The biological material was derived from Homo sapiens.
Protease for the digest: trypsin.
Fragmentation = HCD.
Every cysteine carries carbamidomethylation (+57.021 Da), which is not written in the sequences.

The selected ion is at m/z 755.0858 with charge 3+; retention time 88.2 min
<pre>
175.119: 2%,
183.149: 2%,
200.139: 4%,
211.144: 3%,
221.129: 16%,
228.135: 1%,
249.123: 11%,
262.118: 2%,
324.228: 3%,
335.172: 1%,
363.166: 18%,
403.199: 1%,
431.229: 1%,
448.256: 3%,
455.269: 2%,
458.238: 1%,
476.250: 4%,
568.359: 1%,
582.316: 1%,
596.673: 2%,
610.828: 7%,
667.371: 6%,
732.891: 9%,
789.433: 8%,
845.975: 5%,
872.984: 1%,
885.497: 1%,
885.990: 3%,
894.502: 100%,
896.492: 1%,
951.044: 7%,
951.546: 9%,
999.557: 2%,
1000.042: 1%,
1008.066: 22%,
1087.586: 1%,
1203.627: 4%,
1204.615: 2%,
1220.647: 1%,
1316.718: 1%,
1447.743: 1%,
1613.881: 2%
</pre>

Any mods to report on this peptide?
Modifications to report: none.

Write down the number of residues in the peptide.
The peptide has 21 residues.

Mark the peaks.
175.12: y1 +R
582.32: y11++
1220.65: y12 +G
610.83: y12++
667.37: y13++ +L
732.89: y14++ +M
789.43: y15++ +L
845.98: y16++ +L
894.50: y17++ +P
951.04: y18++ +L
1008.07: y19++ +N
249.12: b2 +TF
363.17: b3 +N
476.25: b4 +L
1203.63: y12-NH3
1316.72: y13-NH3
1447.74: y14-NH3
885.50: y17-H2O++
885.99: y17-NH3++
999.56: y19-NH3++
458.24: b4-H2O
221.13: a2
335.17: a3
448.26: a4
183.15: int LP-CO
200.14: int NL-CO
211.14: int LP
228.14: int NL
262.12: int FN
324.23: int LPL
455.27: int PLLM
951.55: y18++ M+1

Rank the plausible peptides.
TFNLPLLMLGGGGYTIRNVAR, probability 99%

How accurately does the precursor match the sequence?
Calculated m/z: 755.0842; error: +2.2 ppm.

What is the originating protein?
Histone deacetylase 2 (HDAC2, Q92769), residues 291 to 311.

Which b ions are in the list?
b2, b3 and b4.

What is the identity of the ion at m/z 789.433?
m/z 789.433 is labelled y15++, which refers to the last 15 residues (LMLGGGGYTIRNVAR), charge 2+.